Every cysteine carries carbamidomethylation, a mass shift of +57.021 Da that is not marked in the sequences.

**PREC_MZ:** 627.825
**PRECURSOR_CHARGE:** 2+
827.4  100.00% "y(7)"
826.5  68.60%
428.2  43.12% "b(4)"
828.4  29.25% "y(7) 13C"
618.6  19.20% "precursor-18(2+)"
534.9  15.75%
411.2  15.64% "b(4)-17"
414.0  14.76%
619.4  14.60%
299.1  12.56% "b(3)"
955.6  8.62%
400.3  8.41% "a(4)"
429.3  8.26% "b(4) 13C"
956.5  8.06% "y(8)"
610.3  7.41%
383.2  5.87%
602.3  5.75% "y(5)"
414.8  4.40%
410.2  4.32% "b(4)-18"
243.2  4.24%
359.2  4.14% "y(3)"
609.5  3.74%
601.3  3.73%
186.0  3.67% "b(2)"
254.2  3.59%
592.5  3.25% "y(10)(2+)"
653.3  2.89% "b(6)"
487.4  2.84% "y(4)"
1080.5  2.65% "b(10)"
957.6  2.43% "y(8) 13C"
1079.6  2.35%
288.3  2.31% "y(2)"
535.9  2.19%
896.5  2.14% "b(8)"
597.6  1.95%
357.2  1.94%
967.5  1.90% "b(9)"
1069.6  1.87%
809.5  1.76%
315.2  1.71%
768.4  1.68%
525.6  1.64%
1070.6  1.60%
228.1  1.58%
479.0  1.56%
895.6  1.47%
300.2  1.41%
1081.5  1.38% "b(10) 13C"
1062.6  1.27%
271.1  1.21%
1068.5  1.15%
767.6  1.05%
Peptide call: ANLEPQN[Deamidated]QALR
Reliability: strong
Alternative assignments: nothing close
PTMs: deamidation on N7 | Chemical formula: C52H87N17O19 | Monoisotopic mass: 1253.6364 Da | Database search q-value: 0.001 | Observed mass: 1253.635 Da

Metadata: Sampled organism(s): Arabidopsis thaliana. Proteins were proteolysed with trypsin. Analysis was carried out on LTQ Orbitrap Velos. The fragment scans are low resolution (about ±0.5 m/z).